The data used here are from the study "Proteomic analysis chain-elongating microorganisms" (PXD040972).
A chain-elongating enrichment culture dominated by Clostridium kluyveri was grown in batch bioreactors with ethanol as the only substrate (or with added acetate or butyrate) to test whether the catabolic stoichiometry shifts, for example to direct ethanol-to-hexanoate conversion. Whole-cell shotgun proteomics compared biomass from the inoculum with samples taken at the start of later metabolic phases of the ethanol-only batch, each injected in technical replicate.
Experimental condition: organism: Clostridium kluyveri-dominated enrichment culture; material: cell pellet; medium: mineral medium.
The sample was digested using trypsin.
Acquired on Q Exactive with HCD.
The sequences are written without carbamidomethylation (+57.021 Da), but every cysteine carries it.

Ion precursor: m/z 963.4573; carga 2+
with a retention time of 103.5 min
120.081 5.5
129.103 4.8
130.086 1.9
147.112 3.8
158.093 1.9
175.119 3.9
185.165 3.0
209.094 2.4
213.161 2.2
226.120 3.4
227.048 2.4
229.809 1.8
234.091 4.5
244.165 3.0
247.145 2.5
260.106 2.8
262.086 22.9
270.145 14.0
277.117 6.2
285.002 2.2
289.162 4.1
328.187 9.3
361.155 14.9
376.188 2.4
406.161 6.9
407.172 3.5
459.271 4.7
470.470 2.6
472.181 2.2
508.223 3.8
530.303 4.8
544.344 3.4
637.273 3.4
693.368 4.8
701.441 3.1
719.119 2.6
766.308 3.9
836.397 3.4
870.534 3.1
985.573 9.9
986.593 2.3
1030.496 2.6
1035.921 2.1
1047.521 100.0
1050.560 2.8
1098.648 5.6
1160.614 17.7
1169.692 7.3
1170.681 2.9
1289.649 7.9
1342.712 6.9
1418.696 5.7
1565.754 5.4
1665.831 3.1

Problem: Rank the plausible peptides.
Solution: TCVFEEIPQEYAGLGGR (99%)

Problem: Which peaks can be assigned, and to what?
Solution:
y1+: 175.12
y3+: 289.16
y5+: 459.27
y6+: 530.30
y7+: 693.37
y10+: 1047.52
y11+: 1160.61
y12+: 1289.65
y13+: 1418.70
y14+: 1565.75
b2+: 262.09
b3+: 361.16
b4+: 508.22
b5+: 637.27
b6+: 766.31
y1-NH3+: 158.09
y10-NH3+: 1030.50
a2+: 234.09
internal PQ: 226.12
internal VF: 247.15
internal CV: 260.11
internal FE: 277.12
internal VFE: 376.19
internal FEE: 406.16
internal CVF: 407.17
imm F: 120.08

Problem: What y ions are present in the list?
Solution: y1, y3, y5, y6, y7, y10, y11, y12, y13 and y14.

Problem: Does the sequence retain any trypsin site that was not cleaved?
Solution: None were missed.

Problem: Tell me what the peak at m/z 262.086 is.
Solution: m/z 262.086 is labelled b2+, which refers to the first 2 residues (TC), charge 1+.

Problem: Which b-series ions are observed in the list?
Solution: b2, b3, b4, b5 and b6.